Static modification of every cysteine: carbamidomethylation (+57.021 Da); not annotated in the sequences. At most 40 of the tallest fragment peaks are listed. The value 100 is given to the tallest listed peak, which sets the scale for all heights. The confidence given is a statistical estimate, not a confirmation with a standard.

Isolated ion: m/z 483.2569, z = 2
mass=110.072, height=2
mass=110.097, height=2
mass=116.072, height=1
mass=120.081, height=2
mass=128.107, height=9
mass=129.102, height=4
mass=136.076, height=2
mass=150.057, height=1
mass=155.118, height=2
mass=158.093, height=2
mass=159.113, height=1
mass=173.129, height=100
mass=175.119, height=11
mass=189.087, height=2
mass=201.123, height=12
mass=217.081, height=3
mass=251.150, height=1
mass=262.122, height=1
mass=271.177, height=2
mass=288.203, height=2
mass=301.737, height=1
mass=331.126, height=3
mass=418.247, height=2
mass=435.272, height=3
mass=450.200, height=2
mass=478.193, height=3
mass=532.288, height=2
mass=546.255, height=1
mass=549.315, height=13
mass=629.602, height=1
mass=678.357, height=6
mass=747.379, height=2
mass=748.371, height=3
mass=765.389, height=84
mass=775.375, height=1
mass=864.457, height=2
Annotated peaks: 120.081: F immonium; 158.093: y1-NH3; 173.129: a2; 175.119: y1; 189.087: int SE-CO; 201.123: b2; 217.081: int SE; 271.177: y2-NH3; 288.203: y2; 331.126: int SEN; 418.247: y3-NH3; 435.272: y3; 478.193: int SENF; 532.288: y4-NH3; 549.315: y4; 678.357: y5; 747.379: y6-H2O; 765.389: y6; 864.457: y7
Match: TVSENFLR, 99%
Mass error: +1.5 ppm
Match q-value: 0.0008
From protein: Neuronal membrane glycoprotein M6-a (GPM6A, P51674)
Measured neutral mass: 964.499 Da
Order not fixed by the main ion series: none

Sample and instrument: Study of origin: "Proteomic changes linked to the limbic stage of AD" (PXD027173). The biological material was derived from Homo sapiens. Sample details: material: brain tissue, entorhinal cortex; clinical group: Alzheimer's disease (Braak stage III-IV); extract: NAS-d3 chemical acetylation, unenriched peptides (global proteome and acetylome). Protease used: trypsin. MS instrument: Q Exactive HF | fragmentation: HCD.